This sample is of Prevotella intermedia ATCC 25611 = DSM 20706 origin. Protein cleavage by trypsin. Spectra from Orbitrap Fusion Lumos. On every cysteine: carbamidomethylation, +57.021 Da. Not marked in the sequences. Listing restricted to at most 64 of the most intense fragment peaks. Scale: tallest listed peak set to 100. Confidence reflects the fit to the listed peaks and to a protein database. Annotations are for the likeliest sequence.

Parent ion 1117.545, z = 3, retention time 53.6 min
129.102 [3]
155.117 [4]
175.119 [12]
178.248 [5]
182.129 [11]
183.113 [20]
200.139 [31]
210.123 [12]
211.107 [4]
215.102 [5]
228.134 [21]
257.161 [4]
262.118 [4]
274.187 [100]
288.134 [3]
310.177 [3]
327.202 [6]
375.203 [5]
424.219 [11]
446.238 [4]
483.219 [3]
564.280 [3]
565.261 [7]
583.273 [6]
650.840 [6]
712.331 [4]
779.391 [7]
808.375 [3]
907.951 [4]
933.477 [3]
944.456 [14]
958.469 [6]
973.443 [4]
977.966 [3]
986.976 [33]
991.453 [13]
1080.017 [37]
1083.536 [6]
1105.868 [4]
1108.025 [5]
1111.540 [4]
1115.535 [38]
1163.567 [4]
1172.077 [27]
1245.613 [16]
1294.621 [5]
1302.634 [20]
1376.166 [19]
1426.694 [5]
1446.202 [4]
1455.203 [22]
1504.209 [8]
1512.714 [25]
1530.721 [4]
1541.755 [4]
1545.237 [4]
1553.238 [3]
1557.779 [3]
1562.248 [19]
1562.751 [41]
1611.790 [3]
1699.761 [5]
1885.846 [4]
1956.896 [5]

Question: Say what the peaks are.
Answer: 274.19 (y(2)), 1562.75 (y(28)++ M+1), 1115.54 (y(20)++), 1080.02 (y(19)++), 986.98 (y(18)++), 200.14 (a(2)), 1172.08 (y(21)++), 1512.71 (y(27)++), 1455.20 (y(26)++), 228.13 (b(2)), 1302.63 (y(23)++), 1376.17 (y(24)++), 1562.25 (y(28)++), 1245.61 (y(22)++), 944.46 (y(8)), 991.45 (b(9)-NH3), 210.12 (b(2)-H2O), 175.12 (y(1)), 424.22 (b(4)-H2O), 1504.21 (y(27)-NH3++), 779.39 (y(14)++), 650.84 (y(11)++), 583.27 (b(6)-NH3), 958.47 (y(17)++), 1083.54 (y(9)-NH3), 327.20 (b(3)), 215.10 (int VD), 1426.69 (y(25)++), 375.20 (int NFL), 1111.54 (parent-H2O+++), 1446.20 (y(26)-H2O++), 1530.72 (b(28)-NH3++), 211.11 (b(2)-NH3), 257.16 (y(2)-NH3), 262.12 (int FN), 1163.57 (y(21)-NH3++), 907.95 (y(16)++), 446.24 (y(4)), 310.18 (b(3)-NH3), 1553.24 (y(28)-H2O++), 1611.79 (y(29)++), 977.97 (y(18)-H2O++), 1557.78 (y(14))

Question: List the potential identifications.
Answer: QVVDGTFNFLAWGTQEAGESIRPWQSGDVR (confident, 99%)

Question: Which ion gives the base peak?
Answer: m/z: 274.187 | Ion: y(2) | Description: the last 2 residues (VR), charge 1+

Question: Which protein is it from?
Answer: NADH dehydrogenase (Ubiquinone) chain L (D2S45_03365, A0A0T7APS5), residues 624 to 653; it is shared, with other genes numbering 12.

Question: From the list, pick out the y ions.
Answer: y1, y2, y4, y8, y11, y14, y16, y17, y18, y19, y20, y21, y22, y23, y24, y25, y26, y27, y28 and y29.